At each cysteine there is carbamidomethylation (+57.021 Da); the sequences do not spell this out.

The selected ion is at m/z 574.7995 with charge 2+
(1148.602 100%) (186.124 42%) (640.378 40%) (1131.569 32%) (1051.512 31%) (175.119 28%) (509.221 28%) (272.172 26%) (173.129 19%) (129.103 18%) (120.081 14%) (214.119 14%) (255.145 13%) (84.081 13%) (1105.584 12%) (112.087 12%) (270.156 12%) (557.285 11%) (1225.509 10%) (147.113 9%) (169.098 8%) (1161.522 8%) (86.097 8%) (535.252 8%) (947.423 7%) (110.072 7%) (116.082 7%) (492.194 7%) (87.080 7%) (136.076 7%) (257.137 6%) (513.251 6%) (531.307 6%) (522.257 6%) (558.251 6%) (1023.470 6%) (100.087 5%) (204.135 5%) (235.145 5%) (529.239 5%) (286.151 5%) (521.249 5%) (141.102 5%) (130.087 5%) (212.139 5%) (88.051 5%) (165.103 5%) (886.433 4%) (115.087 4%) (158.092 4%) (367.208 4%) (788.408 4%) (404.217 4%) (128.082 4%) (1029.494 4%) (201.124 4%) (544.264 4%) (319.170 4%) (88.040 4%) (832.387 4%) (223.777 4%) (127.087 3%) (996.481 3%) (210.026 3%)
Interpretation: (carb)-GRHDPAVTPR
Assignment confidence: unlikely, 35%
Explained peaks: 175.119 is y1, 272.172 is y2, 640.378 is y6, 257.137 is b2, 509.221 is b4, 158.092 is y1-NH3, 255.145 is y2-NH3, 492.194 is b4-NH3, 88.040 is Imm-D, 110.072 is Imm-H, 112.087 is Imm-R-NH3

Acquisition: The study covers Chlamydomonas reinhardtii and Saccharomyces cerevisiae. Recorded for this sample: material: cell lysate; medium: full medium with 2% glucose; extract: GFP-Trap co-immunoprecipitation, on-bead tryptic digest. The protease here was trypsin. Tandem mass spectra were obtained on Q Exactive HF. Processing: isotope clusters collapsed and converted to charge 1; other peaks left as measured.